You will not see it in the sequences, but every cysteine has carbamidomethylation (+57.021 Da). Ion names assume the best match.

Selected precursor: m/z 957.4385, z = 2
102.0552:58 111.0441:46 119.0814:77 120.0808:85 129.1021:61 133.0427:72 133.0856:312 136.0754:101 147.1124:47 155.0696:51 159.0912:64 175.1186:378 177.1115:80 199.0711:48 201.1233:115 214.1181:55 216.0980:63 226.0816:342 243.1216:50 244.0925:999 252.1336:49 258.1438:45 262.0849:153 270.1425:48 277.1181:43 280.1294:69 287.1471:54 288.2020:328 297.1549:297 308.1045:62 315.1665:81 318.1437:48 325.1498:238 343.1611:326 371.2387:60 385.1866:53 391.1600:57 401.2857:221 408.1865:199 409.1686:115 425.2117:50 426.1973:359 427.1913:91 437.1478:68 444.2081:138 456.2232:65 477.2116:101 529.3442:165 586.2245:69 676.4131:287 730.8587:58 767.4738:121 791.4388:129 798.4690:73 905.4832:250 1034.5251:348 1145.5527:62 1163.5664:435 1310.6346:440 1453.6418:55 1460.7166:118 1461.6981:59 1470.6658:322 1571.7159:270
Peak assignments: {"y1": 175.1186, "y2": 288.2020, "y3": 401.2857, "y4": 529.3442, "y5": 676.4131, "y6": 791.4388, "y7": 905.4832, "y8": 1034.5251, "y9": 1163.5664, "y10": 1310.6346, "y11": 1470.6658, "y12": 1571.7159, "b2": 244.0925, "b3": 343.1611, "b4": 444.2081, "y9-18": 1145.5527, "y11-17": 1453.6418, "b2-18": 226.0816, "b3-18": 325.1498, "b4-18": 426.1973, "b5-18": 586.2245, "a1": 102.0552, "a2": 216.0980, "a3": 315.1665, "VT internal": 201.1233, "NV internal": 214.1181, "TC internal": 262.0849, "FE internal": 277.1181, "CF internal": 308.1045, "DFQ internal": 391.1600, "CFE internal": 437.1478, "Imm-F": 120.0808, "Imm-C(cam)": 133.0427}
First choice: ENVTCFEENDFQILR
Estimated confidence: 0.99
Modifications: only the fixed ones
Formula: C82H124N22O29S
Error: -0.0 ppm
Backbone bonds with an ion: 13 of 14
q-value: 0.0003

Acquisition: Organism: Arabidopsis thaliana. Conditions of this sample: material: anthers; time: flower stage 12-15; genotype: QQS overexpression (35S:QQS-Flag); extract: anti-FLAG immunoprecipitation. Proteins were cut into peptides with trypsin. Spectra were recorded on LTQ using HCD fragmentation.